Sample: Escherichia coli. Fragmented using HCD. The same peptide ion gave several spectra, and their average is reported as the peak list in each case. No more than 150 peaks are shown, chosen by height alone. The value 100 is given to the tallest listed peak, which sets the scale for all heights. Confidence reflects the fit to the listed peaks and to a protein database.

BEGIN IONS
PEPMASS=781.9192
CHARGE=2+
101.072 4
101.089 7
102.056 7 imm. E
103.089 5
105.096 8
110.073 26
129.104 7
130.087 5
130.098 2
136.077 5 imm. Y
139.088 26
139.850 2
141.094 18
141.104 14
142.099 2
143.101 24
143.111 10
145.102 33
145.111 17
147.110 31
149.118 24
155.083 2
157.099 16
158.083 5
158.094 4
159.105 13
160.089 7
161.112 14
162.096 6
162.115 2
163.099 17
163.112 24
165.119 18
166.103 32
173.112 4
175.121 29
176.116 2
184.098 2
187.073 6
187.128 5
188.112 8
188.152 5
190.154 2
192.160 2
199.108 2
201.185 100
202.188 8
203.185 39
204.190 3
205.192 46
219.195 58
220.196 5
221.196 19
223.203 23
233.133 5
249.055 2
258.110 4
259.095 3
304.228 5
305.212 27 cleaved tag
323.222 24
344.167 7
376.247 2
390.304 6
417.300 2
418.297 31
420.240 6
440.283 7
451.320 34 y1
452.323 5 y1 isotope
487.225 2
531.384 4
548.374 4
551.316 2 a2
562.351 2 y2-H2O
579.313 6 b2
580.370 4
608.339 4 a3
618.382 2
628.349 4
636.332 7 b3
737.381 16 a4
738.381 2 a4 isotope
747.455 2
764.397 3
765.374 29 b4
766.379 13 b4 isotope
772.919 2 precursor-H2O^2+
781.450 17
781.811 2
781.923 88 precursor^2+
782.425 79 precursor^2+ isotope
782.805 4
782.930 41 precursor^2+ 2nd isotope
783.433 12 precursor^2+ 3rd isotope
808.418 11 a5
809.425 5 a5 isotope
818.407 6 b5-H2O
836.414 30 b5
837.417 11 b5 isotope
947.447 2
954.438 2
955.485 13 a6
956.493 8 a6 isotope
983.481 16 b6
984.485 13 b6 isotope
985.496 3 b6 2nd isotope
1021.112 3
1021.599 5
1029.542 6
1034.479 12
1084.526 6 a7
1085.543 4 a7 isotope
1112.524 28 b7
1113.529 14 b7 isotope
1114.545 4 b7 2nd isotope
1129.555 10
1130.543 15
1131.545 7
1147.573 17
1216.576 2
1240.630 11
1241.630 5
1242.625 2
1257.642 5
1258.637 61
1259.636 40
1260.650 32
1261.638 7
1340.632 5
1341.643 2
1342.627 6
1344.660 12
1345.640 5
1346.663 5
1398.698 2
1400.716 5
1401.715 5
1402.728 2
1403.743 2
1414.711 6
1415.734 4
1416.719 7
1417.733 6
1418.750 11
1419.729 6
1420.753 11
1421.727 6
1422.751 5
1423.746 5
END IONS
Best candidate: (itraq8)-Q(pyro)YGEAFEK(itraq8) (very strong)
Modifications: an iTRAQ 8-plex tag on the N-terminus, cyclisation to pyroglutamate on Q1 and an iTRAQ 8-plex tag on K8
Formula: C58[13C]14H107N15[15N]2O21
Calculated monoisotopic mass: 1561.8238 Da
Cleavages seen: 6 of 7
Protein match: Dihydrolipoyllysine-residue succinyltransferase component of 2-oxoglutarate dehydrogenase complex (sucB, P0AFG6)
Residues: 219-226
Species: Escherichia coli
Order taken from the database: Q1-Y2